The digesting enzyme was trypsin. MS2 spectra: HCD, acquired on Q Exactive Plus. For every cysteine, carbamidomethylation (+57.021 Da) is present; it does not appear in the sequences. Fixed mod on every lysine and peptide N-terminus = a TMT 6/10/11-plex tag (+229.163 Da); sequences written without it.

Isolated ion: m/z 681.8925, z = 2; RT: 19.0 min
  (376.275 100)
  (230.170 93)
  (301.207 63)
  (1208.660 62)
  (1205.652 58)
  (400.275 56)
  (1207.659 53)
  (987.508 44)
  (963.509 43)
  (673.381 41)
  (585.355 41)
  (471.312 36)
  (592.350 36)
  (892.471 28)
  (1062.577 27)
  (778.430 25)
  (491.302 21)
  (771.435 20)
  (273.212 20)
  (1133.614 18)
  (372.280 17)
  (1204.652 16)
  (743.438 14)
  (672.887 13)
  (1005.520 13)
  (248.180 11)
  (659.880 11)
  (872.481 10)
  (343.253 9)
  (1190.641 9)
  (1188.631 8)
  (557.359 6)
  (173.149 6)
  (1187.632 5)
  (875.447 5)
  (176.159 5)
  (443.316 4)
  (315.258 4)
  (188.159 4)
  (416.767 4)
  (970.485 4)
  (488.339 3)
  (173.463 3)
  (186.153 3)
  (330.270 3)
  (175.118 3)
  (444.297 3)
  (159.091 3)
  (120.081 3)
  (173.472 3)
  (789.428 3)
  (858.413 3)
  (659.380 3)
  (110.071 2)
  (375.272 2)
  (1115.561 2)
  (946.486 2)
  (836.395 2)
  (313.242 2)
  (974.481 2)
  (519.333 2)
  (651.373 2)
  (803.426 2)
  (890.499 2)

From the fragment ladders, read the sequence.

Neutral mass 1361.770 Da (precursor m/z 681.8925, 2+).

y fragments, read from the C-terminus, starting with one water and one proton (19.018):
y1 376.275: +357.257 = K(+229.16)
y2 491.302: +115.027 = D
y3 592.350: +101.048 = T
y4 778.430: +186.080 = W
y5 892.471: +114.041 = N
y6 963.509: +71.038 = A
y7 1062.577: +99.068 = V
What is left from the last y ion to MH+: 300.20 = A with the terminal +229.16

b-ion ladder, read starting at the N-terminus, from a single proton (1.007):
b1 301.207: +300.200 = A with the terminal +229.16
b2 400.275: +99.068 = V
b3 471.312: +71.037 = A
b4 585.355: +114.043 = N
b5 771.435: +186.080 = W
b6 872.481: +101.046 = T
b7 987.508: +115.027 = D
What remains between the final b ion and the whole peptide (MH+, less water)? 357.26 = K(+229.16)

The peptide matched here is AVANWTDK; its mass is calculated as 1361.771 Da.

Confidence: 99%
Ion assignments:
mz,ion
376.28,y(1)
491.30,y(2)
592.35,y(3)
778.43,y(4)
892.47,y(5)
963.51,y(6)
1062.58,y(7)
301.21,b(1)
400.28,b(2)
471.31,b(3)
585.36,b(4)
771.44,b(5)
872.48,b(6)
987.51,b(7)
875.45,y(5)-NH3
946.49,y(6)-NH3
970.49,b(7)-NH3
273.21,a(1)
372.28,a(2)
443.32,a(3)
557.36,a(4)
743.44,a(5)
672.89,p-H2O++
673.38,p-NH3++
159.09,immonium W
230.17,tag ion